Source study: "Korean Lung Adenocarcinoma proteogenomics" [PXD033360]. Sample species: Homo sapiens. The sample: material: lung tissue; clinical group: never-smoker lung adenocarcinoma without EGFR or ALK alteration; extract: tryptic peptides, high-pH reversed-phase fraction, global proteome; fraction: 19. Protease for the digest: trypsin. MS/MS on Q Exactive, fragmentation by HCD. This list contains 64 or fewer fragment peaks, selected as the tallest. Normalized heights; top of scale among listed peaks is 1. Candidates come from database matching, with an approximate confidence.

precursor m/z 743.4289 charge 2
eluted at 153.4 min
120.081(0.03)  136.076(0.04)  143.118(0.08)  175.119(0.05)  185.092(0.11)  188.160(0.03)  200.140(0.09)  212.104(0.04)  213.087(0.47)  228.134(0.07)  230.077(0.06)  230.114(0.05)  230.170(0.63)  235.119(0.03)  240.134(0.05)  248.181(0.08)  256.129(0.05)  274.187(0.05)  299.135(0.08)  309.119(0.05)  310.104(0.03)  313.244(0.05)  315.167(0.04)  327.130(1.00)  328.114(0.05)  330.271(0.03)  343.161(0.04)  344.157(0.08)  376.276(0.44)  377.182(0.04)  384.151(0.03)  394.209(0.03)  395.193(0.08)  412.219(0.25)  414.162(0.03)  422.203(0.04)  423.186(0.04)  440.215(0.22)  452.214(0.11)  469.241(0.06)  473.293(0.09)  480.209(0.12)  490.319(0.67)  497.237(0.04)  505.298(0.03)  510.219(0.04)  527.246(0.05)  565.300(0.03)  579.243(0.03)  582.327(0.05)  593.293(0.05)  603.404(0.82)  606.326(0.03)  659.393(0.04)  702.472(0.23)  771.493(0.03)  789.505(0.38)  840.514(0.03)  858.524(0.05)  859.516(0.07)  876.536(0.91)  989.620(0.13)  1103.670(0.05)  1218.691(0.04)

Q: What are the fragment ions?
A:
* 376.276 = y_1+
* 490.319 = y_2+
* 603.404 = y_3+
* 702.472 = y_4+
* 789.505 = y_5+
* 876.536 = y_6+
* 989.620 = y_7+
* 1103.670 = y_8+
* 1218.691 = y_9+
* 497.237 = b_5+
* 473.293 = y_2-NH3+
* 771.493 = y_5-H2O+
* 858.524 = y_6-H2O+
* 859.516 = y_6-NH3+
* 480.209 = b_5-NH3+
* 593.293 = b_6-NH3+
* 143.118 = a_2+
* 469.241 = a_5+
* 185.092 = PD-CO internal
* 200.140 = NI-CO internal
* 213.087 = PD internal
* 228.134 = NI internal
* 230.077 = DN internal
* 315.167 = NIS internal
* 327.130 = PDN internal
* 343.161 = DNI internal
* 440.215 = LPDN internal
* 527.246 = PDNIS internal
* 230.170 = cleaved tag

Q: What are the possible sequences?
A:
  GLPDNISSVLNK(+229.16)	confident

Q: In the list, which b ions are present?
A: b5.

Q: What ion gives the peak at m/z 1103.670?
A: Ion: y_8+. m/z: 1103.670. Corresponds to the last 8 residues (NISSVLNK), charge 1+.

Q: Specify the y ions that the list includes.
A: y1, y2, y3, y4, y5, y6, y7, y8 and y9.